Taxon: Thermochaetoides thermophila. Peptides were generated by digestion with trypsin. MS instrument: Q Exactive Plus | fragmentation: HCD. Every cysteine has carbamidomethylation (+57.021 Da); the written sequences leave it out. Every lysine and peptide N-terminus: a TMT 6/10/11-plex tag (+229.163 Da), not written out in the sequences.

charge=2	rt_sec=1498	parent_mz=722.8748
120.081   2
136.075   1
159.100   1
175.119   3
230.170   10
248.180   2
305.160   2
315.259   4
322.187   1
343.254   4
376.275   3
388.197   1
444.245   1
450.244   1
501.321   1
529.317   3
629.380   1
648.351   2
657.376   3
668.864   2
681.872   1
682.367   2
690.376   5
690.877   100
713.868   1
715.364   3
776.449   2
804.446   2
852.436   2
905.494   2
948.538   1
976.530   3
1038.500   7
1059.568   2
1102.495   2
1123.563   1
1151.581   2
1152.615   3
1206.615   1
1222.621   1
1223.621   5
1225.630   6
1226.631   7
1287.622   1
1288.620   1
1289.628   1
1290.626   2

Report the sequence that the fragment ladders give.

The precursor ion at m/z 722.8748 carries charge 2+, so its neutral mass is 1443.735 Da.

y ions: C-terminus first, starting mass water plus a proton (19.018):
y1 175.119: +156.101 = R
y2 322.187: +147.068 = F
y 1102.495: +780.308 = a gap, not read here
From the end of the y ladder to the whole peptide (MH+): 342.25 = L/I with the terminal +229.16

The b-ion series, read from the N-terminus, with a start of 1.007 (one proton):
b1 343.254: +342.247 = L/I with the terminal +229.16
b 529.317: +186.063 = maybe W, or A + D, or E + G; order not shown
b 657.376: +128.059 = Q
b 804.446: +147.070 = F
b 905.494: +101.048 = T
b 976.530: +71.036 = A
b 1123.563: +147.033 = M(+15.99)
The whole peptide (MH+ - H2O) lies 303.17 above the last b ion, matching maybe F + R; order not shown

Partial sequence: L[186.063 Da]QFTAM(+15.99)FR. L is written for L/I.

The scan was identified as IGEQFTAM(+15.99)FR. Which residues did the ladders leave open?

186.063: GE, 186.064 by calculation
Total: 1443.738 Da calculated, 1443.735 Da from the precursor.

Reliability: almost certain, 99%
What each peak is: 690.877 [parent-CH4SO^2], 230.170 [cleaved tag], 1038.500 [y9-CH4SO], 315.259 [a1], 343.254 [b1], 976.530 [b7], 175.119 [y1], 657.376 [b4], 529.317 [b3], 905.494 [b6], 804.446 [b5], 852.436 [y7-CH4SO], 1059.568 [b8-CH4SO], 1102.495 [y9], 120.081 [immonium F], 776.449 [a5], 305.160 [y2-NH3], 322.187 [y2], 713.868 [parent-H2O^2], 948.538 [a7], 629.380 [a4], 501.321 [a3], 1123.563 [b8]